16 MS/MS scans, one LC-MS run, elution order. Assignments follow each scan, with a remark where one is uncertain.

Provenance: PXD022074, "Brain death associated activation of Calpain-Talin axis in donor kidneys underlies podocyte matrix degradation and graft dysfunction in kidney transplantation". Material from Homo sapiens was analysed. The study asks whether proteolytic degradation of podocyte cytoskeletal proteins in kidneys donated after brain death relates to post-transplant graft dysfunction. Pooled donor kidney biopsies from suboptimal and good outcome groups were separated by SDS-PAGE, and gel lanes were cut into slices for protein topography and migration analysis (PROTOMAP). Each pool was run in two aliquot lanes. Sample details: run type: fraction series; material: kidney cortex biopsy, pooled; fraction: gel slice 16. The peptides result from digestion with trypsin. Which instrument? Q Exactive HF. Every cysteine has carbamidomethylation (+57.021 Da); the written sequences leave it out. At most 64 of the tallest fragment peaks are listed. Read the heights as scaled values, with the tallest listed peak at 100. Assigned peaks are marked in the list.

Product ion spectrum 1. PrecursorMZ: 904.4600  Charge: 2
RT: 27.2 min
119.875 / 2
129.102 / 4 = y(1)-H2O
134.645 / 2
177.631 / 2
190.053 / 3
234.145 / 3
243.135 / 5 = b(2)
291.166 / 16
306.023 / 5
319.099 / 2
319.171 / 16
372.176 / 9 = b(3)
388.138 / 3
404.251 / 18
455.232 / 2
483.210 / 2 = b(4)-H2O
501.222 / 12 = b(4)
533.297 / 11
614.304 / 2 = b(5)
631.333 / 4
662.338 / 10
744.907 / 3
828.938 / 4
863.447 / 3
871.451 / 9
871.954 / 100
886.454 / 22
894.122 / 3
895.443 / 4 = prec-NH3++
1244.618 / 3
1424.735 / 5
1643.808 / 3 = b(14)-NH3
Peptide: ELEELKAKEIDSM[Oxidation]QK selected as M+1
Confidence in the match: 65%

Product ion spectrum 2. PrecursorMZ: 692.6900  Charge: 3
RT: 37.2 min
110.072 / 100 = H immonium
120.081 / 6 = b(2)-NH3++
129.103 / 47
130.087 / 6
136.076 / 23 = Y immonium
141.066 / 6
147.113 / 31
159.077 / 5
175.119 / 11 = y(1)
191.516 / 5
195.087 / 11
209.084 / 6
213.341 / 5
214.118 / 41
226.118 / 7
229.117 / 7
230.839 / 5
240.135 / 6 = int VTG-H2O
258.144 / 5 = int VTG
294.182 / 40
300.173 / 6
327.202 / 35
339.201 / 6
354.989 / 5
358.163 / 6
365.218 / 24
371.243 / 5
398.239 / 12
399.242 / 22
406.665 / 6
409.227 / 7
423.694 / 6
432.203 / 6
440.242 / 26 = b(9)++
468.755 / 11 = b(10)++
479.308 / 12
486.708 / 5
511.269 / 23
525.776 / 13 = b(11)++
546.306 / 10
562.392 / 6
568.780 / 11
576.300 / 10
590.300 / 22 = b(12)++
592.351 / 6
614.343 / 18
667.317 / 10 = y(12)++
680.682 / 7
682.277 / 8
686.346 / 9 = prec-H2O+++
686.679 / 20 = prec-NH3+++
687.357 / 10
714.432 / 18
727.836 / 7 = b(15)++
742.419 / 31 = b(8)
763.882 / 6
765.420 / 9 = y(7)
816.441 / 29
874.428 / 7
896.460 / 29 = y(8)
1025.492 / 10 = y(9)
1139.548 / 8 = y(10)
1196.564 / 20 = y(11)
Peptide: RVAVTGGTHGNEMSGVYLAR selected as M+1
Confidence in the match: 90%
Calculated mass: 2074.0378 Da
Backbone bonds with an ion: 8 of 19
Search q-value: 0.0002
Order not shown by the fragments: R1-T8, S14-G15, V16-A19

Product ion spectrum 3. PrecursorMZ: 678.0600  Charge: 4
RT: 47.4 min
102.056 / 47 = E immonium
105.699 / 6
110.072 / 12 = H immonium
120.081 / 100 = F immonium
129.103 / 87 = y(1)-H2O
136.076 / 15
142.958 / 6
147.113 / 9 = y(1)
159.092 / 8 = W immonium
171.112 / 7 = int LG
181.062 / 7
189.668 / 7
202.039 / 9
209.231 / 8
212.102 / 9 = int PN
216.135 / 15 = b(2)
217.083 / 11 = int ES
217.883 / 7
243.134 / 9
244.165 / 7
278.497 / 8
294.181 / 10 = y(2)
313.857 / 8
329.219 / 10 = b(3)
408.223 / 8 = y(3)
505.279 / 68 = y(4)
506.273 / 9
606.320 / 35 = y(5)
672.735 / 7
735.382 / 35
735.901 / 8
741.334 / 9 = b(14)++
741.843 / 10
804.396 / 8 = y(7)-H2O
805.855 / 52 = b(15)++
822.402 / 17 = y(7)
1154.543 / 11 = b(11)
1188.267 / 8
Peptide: SKLGSWAETGHPDDEFESETPNFK selected as M+1
Confidence in the match: 99%
Calculated mass: 2707.2038 Da
Backbone bonds with an ion: 11 of 23
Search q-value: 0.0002
Order not shown by the fragments: S1-K2, G4-H11, P12-D14, F16-E17, S18-E19

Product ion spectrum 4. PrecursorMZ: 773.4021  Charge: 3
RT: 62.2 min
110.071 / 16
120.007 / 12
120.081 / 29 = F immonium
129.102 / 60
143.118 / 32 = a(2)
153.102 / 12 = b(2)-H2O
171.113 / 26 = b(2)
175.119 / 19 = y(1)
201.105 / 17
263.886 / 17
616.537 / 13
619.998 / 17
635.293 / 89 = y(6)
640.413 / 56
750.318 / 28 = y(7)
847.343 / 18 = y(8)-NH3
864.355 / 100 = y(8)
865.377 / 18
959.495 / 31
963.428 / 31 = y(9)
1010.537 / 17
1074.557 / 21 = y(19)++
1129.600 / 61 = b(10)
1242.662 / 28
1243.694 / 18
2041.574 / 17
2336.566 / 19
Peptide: AVLQEFGRIDILVNN[Deamidated]GGMSQR
Confidence in the match: 90%
Calculated mass: 2317.1849 Da
Backbone bonds with an ion: 7 of 20
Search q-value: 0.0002
Order not shown by the fragments: A1-V2, L3-D10, G16-Q20

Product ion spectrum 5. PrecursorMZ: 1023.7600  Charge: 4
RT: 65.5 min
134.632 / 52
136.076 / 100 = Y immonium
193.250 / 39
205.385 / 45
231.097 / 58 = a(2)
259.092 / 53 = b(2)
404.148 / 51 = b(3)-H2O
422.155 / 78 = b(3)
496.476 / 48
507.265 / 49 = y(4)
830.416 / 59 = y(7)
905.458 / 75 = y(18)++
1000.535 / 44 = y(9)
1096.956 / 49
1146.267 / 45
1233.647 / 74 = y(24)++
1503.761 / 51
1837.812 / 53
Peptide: EEYMLNNAVGSCQKPYVALIHGITMGGGVGLSVHGQFR selected as M+2
Confidence in the match: 40%
Next best: EEYMLNN[Deamidated]AVGSCQKPYVALIHGITMGGGVGLSVHGQFR selected as M+1 - 10%; EEYMLN[Deamidated]NAVGSCQKPYVALIHGITMGGGVGLSVHGQFR selected as M+1 - 5%
A deamidated peptide is hard to tell from a heavier isotope of the unmodified one.

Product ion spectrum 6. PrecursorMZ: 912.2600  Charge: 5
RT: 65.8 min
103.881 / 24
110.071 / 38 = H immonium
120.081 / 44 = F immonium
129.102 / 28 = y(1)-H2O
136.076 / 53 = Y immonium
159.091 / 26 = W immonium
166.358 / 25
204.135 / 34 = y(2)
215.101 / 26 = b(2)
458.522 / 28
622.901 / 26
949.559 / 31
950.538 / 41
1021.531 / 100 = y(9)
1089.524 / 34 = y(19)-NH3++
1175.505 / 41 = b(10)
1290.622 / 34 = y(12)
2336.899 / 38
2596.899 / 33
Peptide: VDYPRDENGEIAAIIHPNLQDQDWKPLHPGDPMFLTLDGK selected as M+2
Confidence in the match: 50%
Next best: VDYPRDENGEIAAIIHPN[Deamidated]LQDQDWKPLHPGDPMFLTLDGK selected as M+1 - 5%
A deamidated peptide is hard to tell from a heavier isotope of the unmodified one.

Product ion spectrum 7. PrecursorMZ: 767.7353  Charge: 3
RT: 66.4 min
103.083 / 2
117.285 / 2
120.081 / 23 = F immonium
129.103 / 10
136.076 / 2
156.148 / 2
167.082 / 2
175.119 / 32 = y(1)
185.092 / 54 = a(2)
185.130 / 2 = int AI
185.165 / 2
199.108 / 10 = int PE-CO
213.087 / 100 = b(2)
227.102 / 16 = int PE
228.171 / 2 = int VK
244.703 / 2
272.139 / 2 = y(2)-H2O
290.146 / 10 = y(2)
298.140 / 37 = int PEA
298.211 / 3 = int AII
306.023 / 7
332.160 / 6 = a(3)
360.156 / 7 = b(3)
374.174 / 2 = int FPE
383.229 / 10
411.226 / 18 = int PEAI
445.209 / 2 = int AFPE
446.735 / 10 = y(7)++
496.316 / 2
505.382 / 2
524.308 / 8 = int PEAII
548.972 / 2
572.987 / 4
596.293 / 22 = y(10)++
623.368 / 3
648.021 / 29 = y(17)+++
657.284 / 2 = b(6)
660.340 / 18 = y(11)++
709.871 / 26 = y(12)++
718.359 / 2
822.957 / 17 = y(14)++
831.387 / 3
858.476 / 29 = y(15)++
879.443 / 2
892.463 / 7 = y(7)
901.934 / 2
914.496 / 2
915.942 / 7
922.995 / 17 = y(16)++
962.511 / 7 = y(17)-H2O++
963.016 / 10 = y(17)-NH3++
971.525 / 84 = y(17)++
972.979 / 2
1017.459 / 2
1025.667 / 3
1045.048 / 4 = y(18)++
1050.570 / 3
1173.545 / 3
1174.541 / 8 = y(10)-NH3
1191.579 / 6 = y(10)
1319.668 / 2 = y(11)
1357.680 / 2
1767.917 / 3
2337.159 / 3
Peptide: [Delta:H(2)C(2)]-DAFPEAIIVKPSDIFGREDR
Confidence in the match: 85%
Calculated mass: 2300.1801 Da
Backbone bonds with an ion: 11 of 19
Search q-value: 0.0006
Order not shown by the fragments: D1-A2, P11-D13, I14-E18

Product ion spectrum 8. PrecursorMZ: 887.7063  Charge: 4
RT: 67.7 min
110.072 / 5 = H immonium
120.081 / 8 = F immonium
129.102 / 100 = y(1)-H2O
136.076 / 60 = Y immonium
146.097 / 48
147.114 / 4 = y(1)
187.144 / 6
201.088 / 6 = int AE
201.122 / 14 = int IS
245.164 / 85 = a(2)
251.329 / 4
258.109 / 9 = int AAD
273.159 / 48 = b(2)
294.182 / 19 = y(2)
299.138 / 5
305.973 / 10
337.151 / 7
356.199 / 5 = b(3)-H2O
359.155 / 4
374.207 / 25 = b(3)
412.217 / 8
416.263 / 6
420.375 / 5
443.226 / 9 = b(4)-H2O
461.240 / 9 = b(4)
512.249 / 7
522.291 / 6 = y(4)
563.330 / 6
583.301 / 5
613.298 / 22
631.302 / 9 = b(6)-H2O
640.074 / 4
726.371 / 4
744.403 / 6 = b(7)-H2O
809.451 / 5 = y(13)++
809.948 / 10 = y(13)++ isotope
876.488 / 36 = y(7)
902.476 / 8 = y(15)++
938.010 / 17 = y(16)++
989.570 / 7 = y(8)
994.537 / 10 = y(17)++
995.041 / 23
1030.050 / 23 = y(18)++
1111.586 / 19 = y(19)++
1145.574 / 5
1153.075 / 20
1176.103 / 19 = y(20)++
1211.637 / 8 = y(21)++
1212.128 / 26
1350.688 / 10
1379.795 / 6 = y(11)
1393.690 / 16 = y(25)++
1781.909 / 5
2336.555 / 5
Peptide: [Delta:H(2)C(2)]-VFTSSTISGGYAEYALAADHTVYKLPEKLDFK
Confidence in the match: 85%
Calculated mass: 3546.7923 Da
Backbone bonds with an ion: 18 of 31
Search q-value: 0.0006
Order not shown by the fragments: V1-F2, S5-I7, S8-Y11, A18-D19, H20-T21, V22-K24, P26-K28, L29-D30

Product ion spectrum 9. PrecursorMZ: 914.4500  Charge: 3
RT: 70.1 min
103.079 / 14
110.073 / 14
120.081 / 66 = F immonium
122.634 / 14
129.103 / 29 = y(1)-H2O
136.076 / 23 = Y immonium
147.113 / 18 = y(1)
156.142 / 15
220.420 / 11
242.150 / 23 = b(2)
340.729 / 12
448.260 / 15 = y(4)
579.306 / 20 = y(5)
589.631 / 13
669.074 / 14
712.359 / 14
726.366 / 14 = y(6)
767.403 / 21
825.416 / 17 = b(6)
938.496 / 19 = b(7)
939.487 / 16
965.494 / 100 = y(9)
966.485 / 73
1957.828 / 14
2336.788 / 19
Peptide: IQYKEYIIEGFENM[Oxidation]PAAFMGMLK selected as M+2
Confidence in the match: 85%
Next best: IQYKEYIIEGFEN[Deamidated]M[Oxidation]PAAFMGMLK selected as M+1 - 5%
A deamidated peptide is hard to tell from a heavier isotope of the unmodified one.
Calculated mass: 2738.3158 Da
Backbone bonds with an ion: 8 of 22
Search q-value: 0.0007
Order not shown by the fragments: I1-Q2, Y3-Y6, I8-M14, P15-A17, G20-L22

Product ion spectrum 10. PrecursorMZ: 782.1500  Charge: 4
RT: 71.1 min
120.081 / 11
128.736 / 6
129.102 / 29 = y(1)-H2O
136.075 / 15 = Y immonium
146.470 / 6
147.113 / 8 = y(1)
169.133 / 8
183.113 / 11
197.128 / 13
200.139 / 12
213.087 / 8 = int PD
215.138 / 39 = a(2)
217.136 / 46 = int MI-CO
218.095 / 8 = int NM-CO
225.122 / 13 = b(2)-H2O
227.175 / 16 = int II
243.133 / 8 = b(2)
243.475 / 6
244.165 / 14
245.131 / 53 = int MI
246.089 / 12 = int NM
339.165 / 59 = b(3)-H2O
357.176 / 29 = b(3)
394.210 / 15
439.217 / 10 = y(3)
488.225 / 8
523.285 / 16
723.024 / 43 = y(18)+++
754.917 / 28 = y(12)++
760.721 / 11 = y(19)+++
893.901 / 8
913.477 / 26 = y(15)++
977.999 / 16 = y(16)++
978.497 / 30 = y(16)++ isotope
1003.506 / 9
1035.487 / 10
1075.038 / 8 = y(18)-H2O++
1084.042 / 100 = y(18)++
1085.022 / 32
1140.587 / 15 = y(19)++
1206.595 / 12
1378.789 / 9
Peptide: ELNMIIMLPDETTDLRTVEKELTYEK selected as M+1
Confidence in the match: 90%
Calculated mass: 3123.5720 Da
Backbone bonds with an ion: 9 of 25
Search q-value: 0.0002
Order not shown by the fragments: E1-L2, M4-M7, P9-D10, T12-D14, L15-T23, Y24-E25

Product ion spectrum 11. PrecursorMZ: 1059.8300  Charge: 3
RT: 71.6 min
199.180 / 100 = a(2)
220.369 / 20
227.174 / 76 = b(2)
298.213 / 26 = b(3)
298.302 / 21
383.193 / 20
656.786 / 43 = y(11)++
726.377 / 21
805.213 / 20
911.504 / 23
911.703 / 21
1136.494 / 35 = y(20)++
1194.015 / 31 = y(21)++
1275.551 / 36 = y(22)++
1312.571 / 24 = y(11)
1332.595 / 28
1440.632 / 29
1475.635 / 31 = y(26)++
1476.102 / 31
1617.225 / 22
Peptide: LLASEIYDILQSSNMADGDSFNEMNSRR selected as M+1
Confidence in the match: 60%

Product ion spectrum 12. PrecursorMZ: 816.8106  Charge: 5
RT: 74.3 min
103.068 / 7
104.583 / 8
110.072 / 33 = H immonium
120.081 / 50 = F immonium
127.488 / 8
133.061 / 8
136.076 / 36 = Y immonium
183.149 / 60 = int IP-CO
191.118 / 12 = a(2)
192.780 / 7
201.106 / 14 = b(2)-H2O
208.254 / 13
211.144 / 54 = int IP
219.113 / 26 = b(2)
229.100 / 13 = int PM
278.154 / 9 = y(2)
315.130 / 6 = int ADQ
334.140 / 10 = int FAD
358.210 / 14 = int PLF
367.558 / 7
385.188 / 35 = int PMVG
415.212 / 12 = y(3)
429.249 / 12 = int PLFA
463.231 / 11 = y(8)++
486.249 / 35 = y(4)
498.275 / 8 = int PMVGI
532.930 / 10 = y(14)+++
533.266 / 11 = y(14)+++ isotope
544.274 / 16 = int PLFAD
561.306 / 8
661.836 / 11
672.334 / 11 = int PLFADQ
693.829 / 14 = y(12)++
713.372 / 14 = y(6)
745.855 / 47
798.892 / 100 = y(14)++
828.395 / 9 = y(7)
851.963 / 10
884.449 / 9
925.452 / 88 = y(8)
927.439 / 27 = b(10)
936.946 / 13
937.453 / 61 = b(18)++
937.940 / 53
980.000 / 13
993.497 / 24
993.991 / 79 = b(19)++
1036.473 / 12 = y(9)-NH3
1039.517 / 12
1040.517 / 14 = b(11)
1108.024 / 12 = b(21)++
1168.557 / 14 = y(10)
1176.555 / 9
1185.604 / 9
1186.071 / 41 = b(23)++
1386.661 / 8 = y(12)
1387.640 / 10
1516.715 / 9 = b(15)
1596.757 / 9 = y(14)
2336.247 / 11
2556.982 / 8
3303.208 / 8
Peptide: AFITHGGAN[Deamidated]GIYEAIYHGIPMVGIPLFADQPDNIAHMK
Confidence in the match: 80%

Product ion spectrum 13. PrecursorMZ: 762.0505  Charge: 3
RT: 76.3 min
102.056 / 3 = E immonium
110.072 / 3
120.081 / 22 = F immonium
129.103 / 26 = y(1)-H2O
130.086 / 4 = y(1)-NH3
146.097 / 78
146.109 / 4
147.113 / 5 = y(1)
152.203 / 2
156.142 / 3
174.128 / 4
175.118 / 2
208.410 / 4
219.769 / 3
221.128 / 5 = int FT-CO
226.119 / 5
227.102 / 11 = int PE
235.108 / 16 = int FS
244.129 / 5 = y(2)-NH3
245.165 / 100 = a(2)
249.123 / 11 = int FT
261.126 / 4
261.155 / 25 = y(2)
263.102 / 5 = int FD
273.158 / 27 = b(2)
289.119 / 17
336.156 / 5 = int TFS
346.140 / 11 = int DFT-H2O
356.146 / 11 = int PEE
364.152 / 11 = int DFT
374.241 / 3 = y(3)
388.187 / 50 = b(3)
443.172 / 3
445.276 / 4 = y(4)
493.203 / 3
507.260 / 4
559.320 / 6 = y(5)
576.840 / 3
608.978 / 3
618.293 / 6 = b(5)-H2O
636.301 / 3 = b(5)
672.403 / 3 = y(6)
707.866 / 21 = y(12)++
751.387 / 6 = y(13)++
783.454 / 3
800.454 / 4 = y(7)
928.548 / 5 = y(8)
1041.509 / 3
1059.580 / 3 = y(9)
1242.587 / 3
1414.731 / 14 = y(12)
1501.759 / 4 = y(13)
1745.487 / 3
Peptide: [Delta:H(2)C(2)]-VFDFTFSPEEMKQLNALNK
Confidence in the match: 90%
Calculated mass: 2283.1246 Da
Backbone bonds with an ion: 14 of 18
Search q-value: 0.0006
Order not shown by the fragments: V1-F2, F4-T5, P8-E10

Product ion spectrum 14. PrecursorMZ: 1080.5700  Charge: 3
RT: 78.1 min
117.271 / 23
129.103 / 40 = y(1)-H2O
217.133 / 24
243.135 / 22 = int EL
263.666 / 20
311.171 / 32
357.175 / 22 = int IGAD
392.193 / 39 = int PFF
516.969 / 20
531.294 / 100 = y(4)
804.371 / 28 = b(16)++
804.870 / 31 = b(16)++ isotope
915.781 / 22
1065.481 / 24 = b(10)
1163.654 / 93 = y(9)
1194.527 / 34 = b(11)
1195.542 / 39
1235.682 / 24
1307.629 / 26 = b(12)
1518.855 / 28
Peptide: ESQELAQHAAEIGADGIAVIAPFFLKPWTK selected as M+2
Confidence in the match: 60%

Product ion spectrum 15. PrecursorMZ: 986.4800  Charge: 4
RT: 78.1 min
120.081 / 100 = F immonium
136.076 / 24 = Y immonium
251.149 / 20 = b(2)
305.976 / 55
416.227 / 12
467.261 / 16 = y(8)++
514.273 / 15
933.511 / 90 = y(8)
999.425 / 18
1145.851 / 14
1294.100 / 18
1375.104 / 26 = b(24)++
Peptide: HLANMMGEDPETFTQEDIDRAIAYLFPSGLFEKR selected as M+1
Confidence in the match: 55%

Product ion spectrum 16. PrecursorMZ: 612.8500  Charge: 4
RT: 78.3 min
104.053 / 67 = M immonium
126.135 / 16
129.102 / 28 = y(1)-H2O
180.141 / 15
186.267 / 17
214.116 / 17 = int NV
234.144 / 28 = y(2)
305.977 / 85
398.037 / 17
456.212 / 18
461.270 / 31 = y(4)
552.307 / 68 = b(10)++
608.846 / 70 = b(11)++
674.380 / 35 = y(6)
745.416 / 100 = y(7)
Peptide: KYVGEKGIDIIIEMLANVNLSK selected as M+1
Confidence in the match: 90%
Calculated mass: 2446.3505 Da
Backbone bonds with an ion: 6 of 21
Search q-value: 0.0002
Order not shown by the fragments: K1-I10, I12-L15, N17-V18, N19-L20, S21-K22